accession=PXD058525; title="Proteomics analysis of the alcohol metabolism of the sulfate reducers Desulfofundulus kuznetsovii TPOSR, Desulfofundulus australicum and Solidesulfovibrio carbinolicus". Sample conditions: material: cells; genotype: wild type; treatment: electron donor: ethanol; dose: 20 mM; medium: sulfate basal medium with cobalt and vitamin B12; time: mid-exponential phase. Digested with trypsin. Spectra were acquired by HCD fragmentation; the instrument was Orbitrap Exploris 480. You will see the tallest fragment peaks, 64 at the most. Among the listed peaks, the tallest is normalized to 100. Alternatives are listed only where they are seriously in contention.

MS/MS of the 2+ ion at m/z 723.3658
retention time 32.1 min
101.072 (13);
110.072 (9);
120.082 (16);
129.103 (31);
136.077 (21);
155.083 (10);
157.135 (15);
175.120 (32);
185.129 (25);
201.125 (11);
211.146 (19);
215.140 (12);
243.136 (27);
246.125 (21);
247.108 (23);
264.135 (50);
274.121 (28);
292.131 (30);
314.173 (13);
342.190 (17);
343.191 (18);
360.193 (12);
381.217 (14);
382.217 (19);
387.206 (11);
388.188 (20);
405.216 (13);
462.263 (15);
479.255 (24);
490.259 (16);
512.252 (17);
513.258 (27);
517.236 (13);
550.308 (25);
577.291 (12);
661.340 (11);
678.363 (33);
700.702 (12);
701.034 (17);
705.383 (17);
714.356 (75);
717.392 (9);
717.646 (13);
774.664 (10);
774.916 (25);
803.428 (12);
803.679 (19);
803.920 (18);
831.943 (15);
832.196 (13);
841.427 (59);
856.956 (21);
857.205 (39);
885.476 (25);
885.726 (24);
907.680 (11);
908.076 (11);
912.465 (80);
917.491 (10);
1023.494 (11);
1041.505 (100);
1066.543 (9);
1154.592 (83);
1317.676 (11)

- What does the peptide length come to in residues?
  11 residues long.

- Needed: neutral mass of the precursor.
  Using (m/z − 1.00728) × 2, the mass is 1444.717 Da.

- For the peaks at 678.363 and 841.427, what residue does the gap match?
  Here the gap is 163.064, a match for tyrosine (Y) with its residue mass of 163.063.

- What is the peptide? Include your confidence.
  QYIEAYQFLDR (0.90)

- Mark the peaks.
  {"a1": 101.072, "immonium F": 120.082, "immonium Y": 136.077, "y1": 175.120, "int. IE-CO": 215.140, "int. IE": 243.136, "a2": 264.135, "b2-H2O": 274.121, "b2": 292.131, "int. IEA": 314.173, "b3-H2O": 387.206, "b3-NH3": 388.188, "b3": 405.216, "y8-H2O++": 512.252, "b4-NH3": 517.236, "y4": 550.308, "y5-NH3": 661.340, "y5": 678.363, "p-H2O++": 714.356, "y6": 841.427, "y7": 912.465, "y8-H2O": 1023.494, "y8": 1041.505, "y9": 1154.592}

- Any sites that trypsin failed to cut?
  None present.

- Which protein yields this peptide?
  Response regulatory domain-containing protein (C3Y92_11770, A0A4P6HL47, Solidesulfovibrio carbinolicus), residues 377 to 387.